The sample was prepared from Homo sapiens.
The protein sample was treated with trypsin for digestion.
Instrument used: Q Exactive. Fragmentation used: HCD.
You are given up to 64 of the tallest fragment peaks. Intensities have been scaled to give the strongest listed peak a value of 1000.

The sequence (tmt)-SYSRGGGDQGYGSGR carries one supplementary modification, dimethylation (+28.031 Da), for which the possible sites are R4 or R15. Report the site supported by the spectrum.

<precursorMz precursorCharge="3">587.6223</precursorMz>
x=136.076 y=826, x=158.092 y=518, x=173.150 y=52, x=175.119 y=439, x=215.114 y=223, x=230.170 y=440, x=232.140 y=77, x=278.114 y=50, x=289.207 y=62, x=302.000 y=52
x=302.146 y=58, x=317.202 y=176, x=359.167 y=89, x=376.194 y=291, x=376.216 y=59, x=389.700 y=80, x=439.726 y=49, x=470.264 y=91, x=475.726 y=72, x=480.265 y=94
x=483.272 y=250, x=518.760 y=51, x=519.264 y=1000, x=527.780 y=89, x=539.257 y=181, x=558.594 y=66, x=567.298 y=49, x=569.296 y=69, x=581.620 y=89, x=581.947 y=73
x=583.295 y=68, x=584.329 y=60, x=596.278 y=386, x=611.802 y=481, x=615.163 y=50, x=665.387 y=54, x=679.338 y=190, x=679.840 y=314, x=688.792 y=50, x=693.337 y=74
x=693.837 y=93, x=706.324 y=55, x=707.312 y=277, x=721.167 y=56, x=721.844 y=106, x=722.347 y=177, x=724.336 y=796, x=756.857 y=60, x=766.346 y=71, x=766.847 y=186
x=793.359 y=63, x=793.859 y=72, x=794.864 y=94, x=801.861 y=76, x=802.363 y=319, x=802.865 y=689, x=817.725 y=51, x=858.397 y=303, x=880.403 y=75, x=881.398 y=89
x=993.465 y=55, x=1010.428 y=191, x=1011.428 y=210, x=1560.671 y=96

Supporting ion data: b8^2+ at 519.264, b10^2+ at 611.802 and y7 at 724.336. Fit: R4, not R15. The site of modification is R4; the peptide is (tmt)-SYSR(me2)GGGDQGYGSGR.

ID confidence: 90%
Matched peaks: immonium Y = 136.076; y1-NH3 = 158.092; y1 = 175.119; y2-NH3 = 215.114; whole tag = 230.170; y2 = 232.140; internal-GYG = 278.114; a1 = 289.207; y3-NH3 = 302.146; b1 = 317.202; y4-NH3 = 359.167; y4 = 376.194; b4^2+ = 376.216; b2 = 480.265; b8^2+ = 519.264; y5 = 539.257; b3 = 567.298; precursor-H2O^3+ = 581.620; precursor-NH3^3+ = 581.947; b9^2+ = 583.295; y6 = 596.278; b10^2+ = 611.802; b11^2+ = 693.337; b11^2+ M+1 = 693.837; y7-H2O = 706.324; y7-NH3 = 707.312; b12^2+ = 721.844; b12^2+ M+1 = 722.347; y7 = 724.336; y11 = 1010.428; y11 M+1 = 1011.428